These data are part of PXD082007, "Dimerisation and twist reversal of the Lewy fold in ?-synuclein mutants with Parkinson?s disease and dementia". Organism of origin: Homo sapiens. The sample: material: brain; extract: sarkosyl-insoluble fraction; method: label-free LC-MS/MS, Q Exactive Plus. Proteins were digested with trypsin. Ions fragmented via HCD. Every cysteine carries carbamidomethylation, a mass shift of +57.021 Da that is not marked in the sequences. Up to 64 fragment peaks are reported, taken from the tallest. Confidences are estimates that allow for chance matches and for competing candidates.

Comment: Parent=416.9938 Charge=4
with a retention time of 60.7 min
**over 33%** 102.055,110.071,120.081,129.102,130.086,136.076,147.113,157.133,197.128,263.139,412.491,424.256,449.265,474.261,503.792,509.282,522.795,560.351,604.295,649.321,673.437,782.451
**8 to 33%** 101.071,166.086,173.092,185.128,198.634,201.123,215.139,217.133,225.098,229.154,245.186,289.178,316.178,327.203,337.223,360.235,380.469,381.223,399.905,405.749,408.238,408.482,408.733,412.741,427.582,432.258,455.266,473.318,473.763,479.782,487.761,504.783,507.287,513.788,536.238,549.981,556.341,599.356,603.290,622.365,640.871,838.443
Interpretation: QIRQLESHLSLGRK
P(correct): 0.99
Mods: none; Elemental formula: C71H125N25O21; Theoretical neutral mass: 1663.9482 Da; Precursor mass error: -1.3 ppm; Share of listed intensity explained: 36%; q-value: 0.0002; Protein: Peroxisomal membrane protein 11B (PEX11B, O96011); Organism: Homo sapiens; Neutral mass: 1663.946 Da; Order not shown by the fragments: Q1-L5, G12-R13
Fragment annotation: {"a1": 101.071, "E immonium": 102.055, "H immonium": 110.071, "y1-H2O": 129.102, "y1-NH3": 130.086, "y1": 147.113, "y6^2+": 337.223, "y3": 360.235, "b3-NH3": 381.223, "y7^2+": 405.749, "parent-H2O^4+": 412.491, "parent-NH3^4+": 412.741, "y8^2+": 449.265, "y4": 473.318, "b8-H2O^2+": 487.761, "y9-H2O^2+": 504.783, "b4-NH3": 509.282, "y9^2+": 513.788, "y5": 560.351, "b5-NH3": 622.365, "y6": 673.437, "b7-NH3": 838.443}